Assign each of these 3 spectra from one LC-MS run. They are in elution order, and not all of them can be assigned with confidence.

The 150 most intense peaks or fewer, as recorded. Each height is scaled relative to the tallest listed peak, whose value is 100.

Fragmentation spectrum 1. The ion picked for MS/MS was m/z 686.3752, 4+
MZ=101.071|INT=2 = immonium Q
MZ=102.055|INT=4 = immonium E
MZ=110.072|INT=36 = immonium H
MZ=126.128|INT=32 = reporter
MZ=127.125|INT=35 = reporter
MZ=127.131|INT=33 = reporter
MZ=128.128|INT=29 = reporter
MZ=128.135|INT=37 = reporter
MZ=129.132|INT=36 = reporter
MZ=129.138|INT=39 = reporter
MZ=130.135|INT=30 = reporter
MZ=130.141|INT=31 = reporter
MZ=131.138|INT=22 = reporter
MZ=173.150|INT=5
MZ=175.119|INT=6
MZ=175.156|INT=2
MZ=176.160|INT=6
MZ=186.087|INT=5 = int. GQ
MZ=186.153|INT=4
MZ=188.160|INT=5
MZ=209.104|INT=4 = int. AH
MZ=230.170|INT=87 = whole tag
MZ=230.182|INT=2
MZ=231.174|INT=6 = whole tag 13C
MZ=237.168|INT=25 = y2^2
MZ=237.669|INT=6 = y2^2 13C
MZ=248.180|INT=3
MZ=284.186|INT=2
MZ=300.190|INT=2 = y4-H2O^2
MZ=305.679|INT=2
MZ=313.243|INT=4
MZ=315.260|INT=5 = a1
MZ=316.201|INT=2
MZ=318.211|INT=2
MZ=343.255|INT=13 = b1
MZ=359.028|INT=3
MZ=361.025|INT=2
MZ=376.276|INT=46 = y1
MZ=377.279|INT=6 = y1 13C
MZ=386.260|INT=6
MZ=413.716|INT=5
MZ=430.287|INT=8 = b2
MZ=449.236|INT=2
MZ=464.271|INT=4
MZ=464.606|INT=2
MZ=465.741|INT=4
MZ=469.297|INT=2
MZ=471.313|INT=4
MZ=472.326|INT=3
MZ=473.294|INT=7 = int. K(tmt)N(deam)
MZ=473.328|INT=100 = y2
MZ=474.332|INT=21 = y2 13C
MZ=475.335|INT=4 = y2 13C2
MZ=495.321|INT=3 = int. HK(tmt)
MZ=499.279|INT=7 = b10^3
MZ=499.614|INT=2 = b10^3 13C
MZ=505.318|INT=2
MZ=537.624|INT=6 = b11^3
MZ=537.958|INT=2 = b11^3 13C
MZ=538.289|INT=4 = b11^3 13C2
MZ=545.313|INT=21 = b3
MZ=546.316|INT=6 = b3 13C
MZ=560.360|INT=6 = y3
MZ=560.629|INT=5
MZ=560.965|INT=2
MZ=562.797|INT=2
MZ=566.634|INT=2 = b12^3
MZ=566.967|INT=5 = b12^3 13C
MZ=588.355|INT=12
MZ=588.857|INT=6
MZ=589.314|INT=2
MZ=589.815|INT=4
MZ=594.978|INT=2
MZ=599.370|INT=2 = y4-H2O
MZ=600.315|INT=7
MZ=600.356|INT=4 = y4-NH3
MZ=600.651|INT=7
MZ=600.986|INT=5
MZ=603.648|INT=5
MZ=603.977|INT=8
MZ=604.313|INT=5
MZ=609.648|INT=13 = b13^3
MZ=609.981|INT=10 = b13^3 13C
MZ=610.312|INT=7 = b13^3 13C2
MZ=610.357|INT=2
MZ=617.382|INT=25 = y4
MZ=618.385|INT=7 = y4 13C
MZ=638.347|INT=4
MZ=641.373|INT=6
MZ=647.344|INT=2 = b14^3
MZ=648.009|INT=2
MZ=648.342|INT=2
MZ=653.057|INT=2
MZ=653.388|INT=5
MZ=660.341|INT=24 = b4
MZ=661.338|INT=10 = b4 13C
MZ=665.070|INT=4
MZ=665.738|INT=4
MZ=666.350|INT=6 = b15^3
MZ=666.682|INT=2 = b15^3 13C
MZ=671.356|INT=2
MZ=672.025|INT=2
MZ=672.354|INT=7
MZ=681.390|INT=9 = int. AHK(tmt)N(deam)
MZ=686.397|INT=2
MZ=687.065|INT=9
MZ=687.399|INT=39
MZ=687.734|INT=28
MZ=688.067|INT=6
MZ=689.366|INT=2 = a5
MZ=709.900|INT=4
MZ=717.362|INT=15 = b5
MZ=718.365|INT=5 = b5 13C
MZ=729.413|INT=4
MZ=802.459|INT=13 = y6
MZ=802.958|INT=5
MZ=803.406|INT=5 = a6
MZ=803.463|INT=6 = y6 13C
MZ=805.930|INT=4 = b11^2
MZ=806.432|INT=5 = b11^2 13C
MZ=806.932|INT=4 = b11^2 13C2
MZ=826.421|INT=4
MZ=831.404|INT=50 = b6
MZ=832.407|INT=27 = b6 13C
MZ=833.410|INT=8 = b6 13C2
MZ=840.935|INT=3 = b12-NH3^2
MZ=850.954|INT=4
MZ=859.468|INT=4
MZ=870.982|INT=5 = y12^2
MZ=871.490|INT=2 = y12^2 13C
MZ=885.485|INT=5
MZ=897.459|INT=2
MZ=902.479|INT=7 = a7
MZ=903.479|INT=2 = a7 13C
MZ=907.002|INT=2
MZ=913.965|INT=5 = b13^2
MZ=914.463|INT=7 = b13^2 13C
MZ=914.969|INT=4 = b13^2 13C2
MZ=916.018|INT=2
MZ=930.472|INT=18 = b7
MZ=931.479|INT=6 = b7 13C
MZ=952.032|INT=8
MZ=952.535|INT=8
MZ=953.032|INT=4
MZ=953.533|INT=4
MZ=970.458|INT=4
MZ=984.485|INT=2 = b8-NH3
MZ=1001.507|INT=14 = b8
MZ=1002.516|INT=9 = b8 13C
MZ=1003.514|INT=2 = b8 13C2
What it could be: {"(tmt)-LSDDGNVAHK(tmt)N(deam)SELGQGSPK(tmt) at M+1": "90%"}
Modifications: a TMT 6/10/11-plex tag on the N-terminus, a TMT 6/10/11-plex tag on K10, deamidation on N11 and a TMT 6/10/11-plex tag on K20
Formula: C108[13C]12H196N29[15N]3O40
Bonds covered: 18 of 19
Protein: Microtubule-associated protein (Map4, A0A0G2JFH2)

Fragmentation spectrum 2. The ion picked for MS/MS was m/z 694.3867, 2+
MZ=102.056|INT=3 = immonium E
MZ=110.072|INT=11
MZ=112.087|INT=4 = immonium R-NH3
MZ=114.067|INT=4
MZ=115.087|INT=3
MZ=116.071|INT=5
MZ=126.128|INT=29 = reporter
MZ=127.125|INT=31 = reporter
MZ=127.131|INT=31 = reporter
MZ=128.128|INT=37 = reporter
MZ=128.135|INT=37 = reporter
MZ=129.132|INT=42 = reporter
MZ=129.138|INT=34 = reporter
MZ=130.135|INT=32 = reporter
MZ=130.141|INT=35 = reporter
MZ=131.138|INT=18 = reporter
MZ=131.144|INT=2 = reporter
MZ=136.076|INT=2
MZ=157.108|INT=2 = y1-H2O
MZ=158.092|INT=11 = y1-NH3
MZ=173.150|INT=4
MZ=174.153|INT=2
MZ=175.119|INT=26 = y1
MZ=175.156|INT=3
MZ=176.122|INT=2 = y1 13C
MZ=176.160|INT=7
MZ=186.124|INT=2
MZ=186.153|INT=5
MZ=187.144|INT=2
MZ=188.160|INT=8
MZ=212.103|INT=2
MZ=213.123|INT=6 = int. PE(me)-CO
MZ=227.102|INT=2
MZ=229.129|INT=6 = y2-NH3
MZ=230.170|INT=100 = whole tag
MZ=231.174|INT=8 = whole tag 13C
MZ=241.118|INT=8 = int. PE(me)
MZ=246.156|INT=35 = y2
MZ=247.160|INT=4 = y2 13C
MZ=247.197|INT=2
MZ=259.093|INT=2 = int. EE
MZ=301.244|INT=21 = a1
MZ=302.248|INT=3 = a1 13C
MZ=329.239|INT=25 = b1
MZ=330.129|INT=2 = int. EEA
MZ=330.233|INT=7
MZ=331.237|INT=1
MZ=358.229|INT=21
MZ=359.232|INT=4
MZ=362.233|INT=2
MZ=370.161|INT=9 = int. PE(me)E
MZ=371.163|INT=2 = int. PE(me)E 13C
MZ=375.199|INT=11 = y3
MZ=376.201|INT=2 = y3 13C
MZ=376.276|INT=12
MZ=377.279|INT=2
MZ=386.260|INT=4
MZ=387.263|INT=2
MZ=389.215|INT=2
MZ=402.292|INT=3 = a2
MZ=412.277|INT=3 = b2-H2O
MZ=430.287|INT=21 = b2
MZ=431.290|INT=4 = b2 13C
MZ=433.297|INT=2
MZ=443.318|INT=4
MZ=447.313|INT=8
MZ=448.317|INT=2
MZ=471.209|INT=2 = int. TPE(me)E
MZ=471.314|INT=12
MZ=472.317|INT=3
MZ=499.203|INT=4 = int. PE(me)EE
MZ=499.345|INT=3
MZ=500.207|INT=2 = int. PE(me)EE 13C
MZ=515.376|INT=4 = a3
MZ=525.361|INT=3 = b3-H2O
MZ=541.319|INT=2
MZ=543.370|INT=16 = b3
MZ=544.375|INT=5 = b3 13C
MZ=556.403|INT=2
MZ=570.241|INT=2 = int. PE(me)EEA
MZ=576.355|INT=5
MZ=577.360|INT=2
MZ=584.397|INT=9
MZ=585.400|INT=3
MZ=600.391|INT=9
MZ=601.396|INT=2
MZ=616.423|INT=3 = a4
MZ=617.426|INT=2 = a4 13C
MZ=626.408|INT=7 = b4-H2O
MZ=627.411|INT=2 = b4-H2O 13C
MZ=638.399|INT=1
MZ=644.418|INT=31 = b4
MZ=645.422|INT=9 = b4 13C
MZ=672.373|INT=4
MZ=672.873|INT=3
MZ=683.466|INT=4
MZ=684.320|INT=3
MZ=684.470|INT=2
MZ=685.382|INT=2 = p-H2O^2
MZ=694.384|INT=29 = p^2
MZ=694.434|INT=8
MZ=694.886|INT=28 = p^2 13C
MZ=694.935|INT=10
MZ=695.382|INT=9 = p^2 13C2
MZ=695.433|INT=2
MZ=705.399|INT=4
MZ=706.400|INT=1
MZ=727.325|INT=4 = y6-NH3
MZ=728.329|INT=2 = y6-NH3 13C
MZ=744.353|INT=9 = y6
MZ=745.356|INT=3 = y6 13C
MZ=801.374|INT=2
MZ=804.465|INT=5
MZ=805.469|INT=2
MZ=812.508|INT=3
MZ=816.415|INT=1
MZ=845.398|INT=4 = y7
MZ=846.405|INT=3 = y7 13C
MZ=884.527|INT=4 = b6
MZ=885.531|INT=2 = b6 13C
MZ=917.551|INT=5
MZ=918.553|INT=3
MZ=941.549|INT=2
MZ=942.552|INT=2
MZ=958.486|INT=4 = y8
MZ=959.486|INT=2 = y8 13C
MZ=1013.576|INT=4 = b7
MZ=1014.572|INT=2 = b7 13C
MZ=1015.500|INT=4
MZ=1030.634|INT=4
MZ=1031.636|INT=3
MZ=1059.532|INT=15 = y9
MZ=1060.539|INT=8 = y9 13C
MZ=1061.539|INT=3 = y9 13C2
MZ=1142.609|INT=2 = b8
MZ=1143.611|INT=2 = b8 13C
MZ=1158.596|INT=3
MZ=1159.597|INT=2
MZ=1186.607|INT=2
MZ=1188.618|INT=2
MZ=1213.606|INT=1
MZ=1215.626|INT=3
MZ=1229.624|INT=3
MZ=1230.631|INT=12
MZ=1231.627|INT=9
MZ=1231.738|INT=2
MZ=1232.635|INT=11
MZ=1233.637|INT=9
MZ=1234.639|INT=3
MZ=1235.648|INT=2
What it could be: {"(tmt)-VTLTPE(me)EEAR": "85%"}
Modifications: a TMT 6/10/11-plex tag on the N-terminus and methylation on E6
Formula: C57[13C]4H103N14[15N]O21
Bonds covered: 8 of 9
Protein: L-lactate dehydrogenase A chain (Ldha, P06151)

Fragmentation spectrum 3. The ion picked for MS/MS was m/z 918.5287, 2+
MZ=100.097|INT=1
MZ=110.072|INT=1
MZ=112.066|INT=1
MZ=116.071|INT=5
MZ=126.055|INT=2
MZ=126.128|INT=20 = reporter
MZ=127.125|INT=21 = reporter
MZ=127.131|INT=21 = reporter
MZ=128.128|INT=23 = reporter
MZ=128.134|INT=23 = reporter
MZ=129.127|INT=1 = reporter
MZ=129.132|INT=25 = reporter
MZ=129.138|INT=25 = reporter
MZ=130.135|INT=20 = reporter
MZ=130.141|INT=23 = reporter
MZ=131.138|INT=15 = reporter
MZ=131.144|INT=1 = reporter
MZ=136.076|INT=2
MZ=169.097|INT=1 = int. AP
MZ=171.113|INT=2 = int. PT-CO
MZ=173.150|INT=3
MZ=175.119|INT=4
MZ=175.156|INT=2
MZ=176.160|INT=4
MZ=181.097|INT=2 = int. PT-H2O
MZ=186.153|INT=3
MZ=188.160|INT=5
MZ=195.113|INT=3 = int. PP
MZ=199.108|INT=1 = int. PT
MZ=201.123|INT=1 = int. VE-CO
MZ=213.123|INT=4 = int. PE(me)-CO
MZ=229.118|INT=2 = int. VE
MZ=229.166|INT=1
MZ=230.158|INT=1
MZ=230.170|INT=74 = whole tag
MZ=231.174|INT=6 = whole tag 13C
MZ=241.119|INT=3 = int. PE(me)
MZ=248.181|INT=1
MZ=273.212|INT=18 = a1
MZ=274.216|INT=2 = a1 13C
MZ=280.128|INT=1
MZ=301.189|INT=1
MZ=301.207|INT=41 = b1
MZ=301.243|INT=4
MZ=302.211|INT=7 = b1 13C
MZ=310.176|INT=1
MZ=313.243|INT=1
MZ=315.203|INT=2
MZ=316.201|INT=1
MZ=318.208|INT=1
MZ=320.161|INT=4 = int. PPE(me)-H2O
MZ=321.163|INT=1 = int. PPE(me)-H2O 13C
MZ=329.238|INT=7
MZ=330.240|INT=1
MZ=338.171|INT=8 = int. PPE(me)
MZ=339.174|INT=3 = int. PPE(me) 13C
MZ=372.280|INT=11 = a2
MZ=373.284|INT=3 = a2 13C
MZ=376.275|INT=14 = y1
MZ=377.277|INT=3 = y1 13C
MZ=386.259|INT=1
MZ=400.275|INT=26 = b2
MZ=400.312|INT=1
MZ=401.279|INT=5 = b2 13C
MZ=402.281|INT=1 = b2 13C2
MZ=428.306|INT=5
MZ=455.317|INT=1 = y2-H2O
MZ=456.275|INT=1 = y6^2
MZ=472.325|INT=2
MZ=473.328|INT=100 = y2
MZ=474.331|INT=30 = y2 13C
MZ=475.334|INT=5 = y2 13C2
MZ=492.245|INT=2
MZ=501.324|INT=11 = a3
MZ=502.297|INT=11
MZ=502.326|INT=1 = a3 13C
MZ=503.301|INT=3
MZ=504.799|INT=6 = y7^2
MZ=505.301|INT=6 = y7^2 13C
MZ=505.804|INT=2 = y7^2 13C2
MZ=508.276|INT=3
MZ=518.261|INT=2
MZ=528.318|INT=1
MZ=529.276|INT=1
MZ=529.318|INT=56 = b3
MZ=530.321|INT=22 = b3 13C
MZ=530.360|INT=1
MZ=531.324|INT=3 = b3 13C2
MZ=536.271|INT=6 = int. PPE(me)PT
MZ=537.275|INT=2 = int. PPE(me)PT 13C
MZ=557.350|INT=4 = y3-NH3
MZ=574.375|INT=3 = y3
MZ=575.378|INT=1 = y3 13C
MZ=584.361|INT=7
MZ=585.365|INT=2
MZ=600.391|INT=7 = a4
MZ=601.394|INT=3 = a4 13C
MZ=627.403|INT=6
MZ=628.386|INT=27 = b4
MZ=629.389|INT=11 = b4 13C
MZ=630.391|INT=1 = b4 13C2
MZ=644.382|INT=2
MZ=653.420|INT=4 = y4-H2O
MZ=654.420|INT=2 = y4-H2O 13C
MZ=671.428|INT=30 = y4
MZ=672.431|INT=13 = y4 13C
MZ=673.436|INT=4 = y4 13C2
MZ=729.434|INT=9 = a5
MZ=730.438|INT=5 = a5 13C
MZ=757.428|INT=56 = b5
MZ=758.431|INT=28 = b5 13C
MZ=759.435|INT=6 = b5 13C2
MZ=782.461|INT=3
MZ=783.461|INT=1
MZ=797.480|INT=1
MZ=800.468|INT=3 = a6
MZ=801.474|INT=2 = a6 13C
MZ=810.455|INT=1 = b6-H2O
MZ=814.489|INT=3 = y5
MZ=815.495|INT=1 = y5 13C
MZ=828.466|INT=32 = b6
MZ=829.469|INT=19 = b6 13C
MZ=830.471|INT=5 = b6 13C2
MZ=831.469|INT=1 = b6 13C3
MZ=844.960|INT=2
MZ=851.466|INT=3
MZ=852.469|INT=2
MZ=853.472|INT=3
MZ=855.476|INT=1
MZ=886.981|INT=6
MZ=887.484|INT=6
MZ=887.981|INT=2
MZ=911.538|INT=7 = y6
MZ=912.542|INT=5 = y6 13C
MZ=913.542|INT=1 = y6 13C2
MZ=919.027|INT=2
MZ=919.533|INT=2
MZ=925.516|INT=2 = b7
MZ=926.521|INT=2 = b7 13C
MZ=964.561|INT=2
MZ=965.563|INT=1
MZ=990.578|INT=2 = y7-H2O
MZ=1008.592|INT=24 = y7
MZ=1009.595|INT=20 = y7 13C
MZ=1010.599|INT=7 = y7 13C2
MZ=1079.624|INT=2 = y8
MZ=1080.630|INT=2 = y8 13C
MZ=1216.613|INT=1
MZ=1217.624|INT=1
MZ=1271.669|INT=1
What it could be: {"(tmt)-AVEVEAPPE(me)PTPK(tmt)": "80%"}

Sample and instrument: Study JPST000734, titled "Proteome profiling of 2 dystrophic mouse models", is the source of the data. The specimen is from Mus musculus. Recorded for this sample: strain: C57BL/6 background; material: tibialis anterior muscle; health: mixed: healthy and Duchenne muscular dystrophy models; multiplexed genotypes: wild type, mdx, mdx52 (3 mice each); fraction: IEF fraction 53. The proteins had been digested by trypsin. Instrument and fragmentation method: Q Exactive, HCD.